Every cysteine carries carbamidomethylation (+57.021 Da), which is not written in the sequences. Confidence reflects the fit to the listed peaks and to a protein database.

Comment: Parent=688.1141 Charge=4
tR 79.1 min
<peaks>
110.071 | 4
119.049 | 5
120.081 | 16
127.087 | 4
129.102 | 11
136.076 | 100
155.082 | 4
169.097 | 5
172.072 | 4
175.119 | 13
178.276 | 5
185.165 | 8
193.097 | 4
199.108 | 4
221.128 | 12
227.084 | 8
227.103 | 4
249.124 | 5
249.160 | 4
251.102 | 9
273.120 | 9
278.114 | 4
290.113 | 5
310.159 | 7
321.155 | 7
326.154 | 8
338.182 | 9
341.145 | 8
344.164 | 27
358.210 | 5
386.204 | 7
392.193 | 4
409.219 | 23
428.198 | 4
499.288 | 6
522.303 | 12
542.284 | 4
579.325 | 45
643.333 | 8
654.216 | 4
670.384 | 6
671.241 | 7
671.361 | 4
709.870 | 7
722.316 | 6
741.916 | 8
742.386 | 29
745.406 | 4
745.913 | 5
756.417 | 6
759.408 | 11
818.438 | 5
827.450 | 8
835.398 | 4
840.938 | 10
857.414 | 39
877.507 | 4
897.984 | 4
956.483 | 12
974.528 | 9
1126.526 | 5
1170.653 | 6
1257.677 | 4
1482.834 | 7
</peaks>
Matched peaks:
mz,ion
175.119,y(1) +R
338.182,y(2) +Y
409.219,y(3) +A
522.303,y(4) +L
579.325,y(5) +G
742.386,y(6) +Y
857.414,y(7) +D
956.483,y(8) +V
273.120,b(3) +ASN
386.204,b(4) +L
499.288,b(5) +L
709.870,b(13) 2+
759.408,b(14) 2+ +V
840.938,b(15) 2+ +Y
321.155,y(2)-NH3
392.193,y(3)-NH3
358.210,a(4)
341.145,internal PDQ
110.071,Imm-H
136.076,Imm-Y
Peptide matches:
* ASNLLLSHKNPDQVYLVDYGLAYR (99%)
PTMs: none
Molecular formula: C125H193N33O37
Bonds covered: 14 of 23
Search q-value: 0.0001
Observed mass: 2748.427 Da
Order not shown by the fragments: A1-N3, L6-Q13

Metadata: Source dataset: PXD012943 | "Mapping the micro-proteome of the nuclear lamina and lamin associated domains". Organism(s): Mus musculus. Protease used: trypsin. The instrument was LTQ Orbitrap, and the fragmentation method was HCD.